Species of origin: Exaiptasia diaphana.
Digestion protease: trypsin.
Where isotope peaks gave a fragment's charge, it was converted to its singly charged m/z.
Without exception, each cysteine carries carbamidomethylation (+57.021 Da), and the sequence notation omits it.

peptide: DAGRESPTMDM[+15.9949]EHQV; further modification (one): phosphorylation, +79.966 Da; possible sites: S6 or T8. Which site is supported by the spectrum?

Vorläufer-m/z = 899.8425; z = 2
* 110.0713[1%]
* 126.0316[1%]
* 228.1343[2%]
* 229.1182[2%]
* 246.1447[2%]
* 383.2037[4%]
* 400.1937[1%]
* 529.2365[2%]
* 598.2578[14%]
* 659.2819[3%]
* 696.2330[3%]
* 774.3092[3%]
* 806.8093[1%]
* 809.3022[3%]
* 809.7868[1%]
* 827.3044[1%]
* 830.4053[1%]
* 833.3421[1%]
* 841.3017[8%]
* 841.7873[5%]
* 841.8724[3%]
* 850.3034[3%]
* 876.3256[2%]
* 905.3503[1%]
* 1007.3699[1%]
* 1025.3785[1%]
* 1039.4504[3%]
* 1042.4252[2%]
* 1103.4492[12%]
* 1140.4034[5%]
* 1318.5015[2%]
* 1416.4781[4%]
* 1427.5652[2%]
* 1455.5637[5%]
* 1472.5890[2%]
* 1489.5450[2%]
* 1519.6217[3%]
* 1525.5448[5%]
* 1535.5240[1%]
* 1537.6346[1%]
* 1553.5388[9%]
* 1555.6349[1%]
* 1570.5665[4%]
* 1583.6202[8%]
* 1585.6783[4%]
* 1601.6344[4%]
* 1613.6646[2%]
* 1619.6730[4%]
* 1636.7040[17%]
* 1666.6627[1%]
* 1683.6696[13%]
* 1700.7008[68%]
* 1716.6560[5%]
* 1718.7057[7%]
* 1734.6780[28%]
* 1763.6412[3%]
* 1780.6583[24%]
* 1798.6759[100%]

The answer is S6, corresponding to DAGRES[+79.9663]PTMDM[+15.9949]EHQV. There is a fit between b6 at 696.2330 and y9 at 1103.4492 and S6, and none between b6 at 696.2330 and y9 at 1103.4492 and T8.

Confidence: very high, 99%
Peaks accounted for: [(1798.68, "parent"), (598.26, "b6-98"), (1103.45, "y9"), (1553.54, "b13"), (841.30, "b14(2+)"), (1583.62, "b14-98"), (1455.56, "b13-98"), (1140.40, "b10"), (1525.54, "a13"), (1416.48, "b12"), (1585.68, "y14-98"), (383.20, "y3"), (659.28, "y5"), (774.31, "y6"), (1039.45, "y9-64"), (696.23, "b6"), (529.24, "b5"), (1042.43, "b10-98"), (1318.50, "b12-98"), (246.14, "y2"), (228.13, "y2-18"), (876.33, "b8-18"), (1489.55, "b13-64"), (229.12, "y2-17"), (1025.38, "b9"), (1535.52, "b13-18"), (905.35, "y7"), (400.19, "b4"), (110.07, "immonium H"), (1007.37, "b9-18"), (806.81, "y13(2+)")]